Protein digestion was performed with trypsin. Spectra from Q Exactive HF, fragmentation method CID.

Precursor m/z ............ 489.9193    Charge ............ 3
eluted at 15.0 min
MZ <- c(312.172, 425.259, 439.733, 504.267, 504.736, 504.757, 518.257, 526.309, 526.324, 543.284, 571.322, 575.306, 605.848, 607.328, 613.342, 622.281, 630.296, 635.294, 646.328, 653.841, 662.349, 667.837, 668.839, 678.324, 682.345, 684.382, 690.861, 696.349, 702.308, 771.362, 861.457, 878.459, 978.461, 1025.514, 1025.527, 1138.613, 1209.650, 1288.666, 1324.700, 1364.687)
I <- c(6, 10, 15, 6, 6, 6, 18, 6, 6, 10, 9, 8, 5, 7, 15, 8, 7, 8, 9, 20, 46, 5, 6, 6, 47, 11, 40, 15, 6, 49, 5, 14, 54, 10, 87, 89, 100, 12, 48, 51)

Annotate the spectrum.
[(425.259, "y3"), (526.309, "y4"), (613.342, "y5"), (684.382, "y6"), (878.459, "y7"), (439.733, "y7²⁺"), (1025.527, "y8"), (1138.613, "y9"), (1209.650, "y10"), (662.349, "y11²⁺"), (690.861, "y12²⁺"), (504.267, "y8-H2O²⁺"), (504.757, "y8-NH3²⁺"), (653.841, "y11-NH3²⁺"), (682.345, "y12-NH3²⁺")]

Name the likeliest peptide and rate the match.
SGNALFH(+57.02)ASTLHR
Conf.: good